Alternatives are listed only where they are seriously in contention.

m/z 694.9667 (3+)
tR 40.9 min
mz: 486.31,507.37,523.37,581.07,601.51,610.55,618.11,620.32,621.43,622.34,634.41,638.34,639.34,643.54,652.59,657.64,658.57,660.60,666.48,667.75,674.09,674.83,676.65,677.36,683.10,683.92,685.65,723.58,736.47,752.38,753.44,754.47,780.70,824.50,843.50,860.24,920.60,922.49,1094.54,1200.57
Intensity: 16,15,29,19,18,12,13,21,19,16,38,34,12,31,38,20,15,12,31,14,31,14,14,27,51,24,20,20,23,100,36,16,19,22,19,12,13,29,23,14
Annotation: 523.37 = y5, 752.38 = y7, 922.49 = y9, 1094.54 = y11, 920.60 = y18^2, 666.48 = b13^2, 677.36 = b7-18, 824.50 = b8-18, 1200.57 = b12-18, 620.32 = b6-18 or y6-18, 638.34 = y6 or b6, 723.58 = y14^2 or b14^2, 753.44 = y7 isotope
Peptide: ENGHTVGFM[Oxidation]GDGINDAAAM[Dioxidation]K [35%]
Neutral mass: 2081.878 Da

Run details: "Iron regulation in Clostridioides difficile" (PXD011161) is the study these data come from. The origin of the sample is Clostridioides difficile 050-P50-2011. Experimental condition: material: cells (cytoplasmic proteome); genotype: wild type; treatment: high iron; dose: 15 µM iron; time: exponential growth phase; medium: Clostridium difficile minimal medium (CDMM). Digest: trypsin. Measured on LTQ Orbitrap Elite (CID). Fragment tolerance: 0.5 m/z.